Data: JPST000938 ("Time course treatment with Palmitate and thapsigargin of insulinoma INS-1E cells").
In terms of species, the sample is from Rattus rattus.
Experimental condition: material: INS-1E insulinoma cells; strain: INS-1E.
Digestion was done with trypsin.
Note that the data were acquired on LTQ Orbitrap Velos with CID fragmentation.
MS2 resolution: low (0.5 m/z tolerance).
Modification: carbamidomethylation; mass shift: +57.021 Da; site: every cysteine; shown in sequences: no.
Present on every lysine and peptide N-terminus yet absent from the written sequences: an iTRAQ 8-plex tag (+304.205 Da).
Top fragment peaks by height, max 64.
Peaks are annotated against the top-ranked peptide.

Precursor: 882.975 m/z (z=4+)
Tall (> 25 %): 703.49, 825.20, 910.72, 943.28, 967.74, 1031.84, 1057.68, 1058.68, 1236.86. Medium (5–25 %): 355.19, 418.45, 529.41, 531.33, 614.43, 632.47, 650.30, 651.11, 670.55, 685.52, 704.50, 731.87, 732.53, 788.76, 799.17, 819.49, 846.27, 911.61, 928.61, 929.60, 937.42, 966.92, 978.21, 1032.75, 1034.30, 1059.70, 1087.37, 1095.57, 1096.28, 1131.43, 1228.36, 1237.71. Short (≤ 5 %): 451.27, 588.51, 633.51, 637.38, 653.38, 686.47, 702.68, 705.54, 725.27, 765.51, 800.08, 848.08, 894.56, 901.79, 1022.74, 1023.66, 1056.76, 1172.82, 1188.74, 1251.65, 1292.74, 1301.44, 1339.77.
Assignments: y1 +K 451.27, y2 +H 588.51, y9²⁺ 650.30, y10²⁺ +Y 731.87, y15²⁺ 1031.84, y16²⁺ +Q 1095.57, y17²⁺ +A 1131.43, y19²⁺ +PN 1236.86, y19³⁺ 825.20, y20²⁺ +E 1301.44, y22³⁺ +PQ 943.28, b1 +I 418.45, b2 +L 531.33, b3 +T 632.47, b4 +A 703.49, b6 +PQ 928.61, b7 +E 1057.68, b10 +PNA 1339.77, b10²⁺ 670.55, b12²⁺ +QE 799.17, b16²⁺ 1034.30, b3-H2O 614.43, b4-H2O 685.52, b9-NH3 1251.65, y13²⁺ or y21³⁺ 910.72, y14²⁺ or y23³⁺ 966.92, b3 M+1 633.51, b4-H2O M+1 686.47, b4 M+1 704.50, b6 M+1 929.60, b7 M+1 1058.68
Peptide: ILTAPQEPNAQEIEDIYGLNGQIEHK
Certainty: 99%
PTMs: only the fixed ones | Theoretical neutral mass: 3527.8721 Da | Residues whose order the peaks leave open: P5-Q6, P8-N9, I13-I16, G18-E24